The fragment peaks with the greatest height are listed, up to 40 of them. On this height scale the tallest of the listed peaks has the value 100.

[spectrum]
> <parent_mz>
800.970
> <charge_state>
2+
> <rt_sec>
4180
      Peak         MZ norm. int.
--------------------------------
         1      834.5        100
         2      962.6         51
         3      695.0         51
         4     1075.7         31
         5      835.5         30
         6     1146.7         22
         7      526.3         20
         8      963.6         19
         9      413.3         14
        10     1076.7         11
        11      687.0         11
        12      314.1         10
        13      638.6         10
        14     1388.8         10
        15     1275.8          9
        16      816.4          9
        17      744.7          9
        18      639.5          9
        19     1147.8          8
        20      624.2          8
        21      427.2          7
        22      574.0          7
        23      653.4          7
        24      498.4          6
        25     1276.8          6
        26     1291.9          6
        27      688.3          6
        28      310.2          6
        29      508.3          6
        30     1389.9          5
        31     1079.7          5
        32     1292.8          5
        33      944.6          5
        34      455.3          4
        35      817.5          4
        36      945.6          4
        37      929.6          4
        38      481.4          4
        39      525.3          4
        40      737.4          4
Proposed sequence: IVLEAIKPLGQEYK
Conf.: 99%
PTMs: none; Theoretical neutral mass: 1599.9236 Da; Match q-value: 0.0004; Protein's organism: Mesomycoplasma hyopneumoniae; Observed mass: 1599.925 Da; Order taken from the database: G10-E12, Y13-K14
Fragment matches: [(310.2, "y2"), (624.2, "y5"), (737.4, "y6"), (834.5, "y7"), (962.6, "y8"), (1075.7, "y9"), (1146.7, "y10"), (574.0, "y10^2+"), (1275.8, "y11"), (638.6, "y11^2+"), (1388.8, "y12"), (695.0, "y12^2+"), (744.7, "y13^2+"), (455.3, "b4"), (526.3, "b5"), (639.5, "b6"), (1291.9, "b12"), (816.4, "y7-18"), (944.6, "y8-18"), (508.3, "b5-18"), (427.2, "a4"), (498.4, "a5"), (835.5, "y7 13C"), (963.6, "y8 13C"), (1076.7, "y9 13C"), (1147.8, "y10 13C"), (1276.8, "y11 13C"), (1292.8, "b12 13C"), (1389.9, "y12 13C")]

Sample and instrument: The study covers Mesomycoplasma hyopneumoniae 232 and Mycoplasma feriruminatoris. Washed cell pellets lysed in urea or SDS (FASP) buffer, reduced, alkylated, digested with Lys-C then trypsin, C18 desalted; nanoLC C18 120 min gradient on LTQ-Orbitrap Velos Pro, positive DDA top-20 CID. Sample details: strain: 232; material: cells; medium: Hayflick medium without glucose with 0.5% sodium pyruvate; time: 48 h growth. The peptides result from digestion with trypsin. Instrument used: LTQ Orbitrap Velos. Fragmentation used: CID. Low-resolution MS/MS; allow 0.5 m/z on fragment masses.